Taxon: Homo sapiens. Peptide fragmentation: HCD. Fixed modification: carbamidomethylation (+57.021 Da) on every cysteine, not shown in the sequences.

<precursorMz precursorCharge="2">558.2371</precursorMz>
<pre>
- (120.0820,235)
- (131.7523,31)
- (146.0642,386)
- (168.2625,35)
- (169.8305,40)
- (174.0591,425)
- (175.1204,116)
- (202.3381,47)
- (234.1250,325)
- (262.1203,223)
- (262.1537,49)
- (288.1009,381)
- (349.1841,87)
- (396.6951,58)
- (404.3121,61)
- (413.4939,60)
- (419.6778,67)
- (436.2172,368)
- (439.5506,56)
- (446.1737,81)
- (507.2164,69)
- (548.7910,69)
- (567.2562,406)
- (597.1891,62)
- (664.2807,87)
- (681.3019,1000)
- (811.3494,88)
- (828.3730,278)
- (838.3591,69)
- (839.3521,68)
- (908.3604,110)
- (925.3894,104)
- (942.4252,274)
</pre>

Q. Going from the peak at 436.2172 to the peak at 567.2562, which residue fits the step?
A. The spacing of 131.0390 matches methionine (M), whose residue mass is 131.0405.

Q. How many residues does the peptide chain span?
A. Peptide length = 9 residues.

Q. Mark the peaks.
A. y1 +R at 175.1204; y2 +S at 262.1537; y3 +S at 349.1841; y4 +S at 436.2172; y5 +M at 567.2562; y6 +N at 681.3019; y7 +F at 828.3730; y8 +N at 942.4252; b1 +[Acetyl]-M at 174.0591; b2 +N at 288.1009; y6-NH3 at 664.2807; y7-NH3 at 811.3494; y8-NH3 at 925.3894; a1 at 146.0642; int. NF-CO at 234.1250; int. NF at 262.1203; immonium F at 120.0820

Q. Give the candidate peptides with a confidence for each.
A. {"[Acetyl]-MNFNMSSSR": "secure, 99%"}

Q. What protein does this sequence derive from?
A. RNA-binding motif protein, X chromosome (RBMX, P38159), residues 136 to 144 (other genes whose proteins hold it: 1).

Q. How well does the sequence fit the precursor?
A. m/z calculated: 558.2341. Resulting error: +5.4 ppm.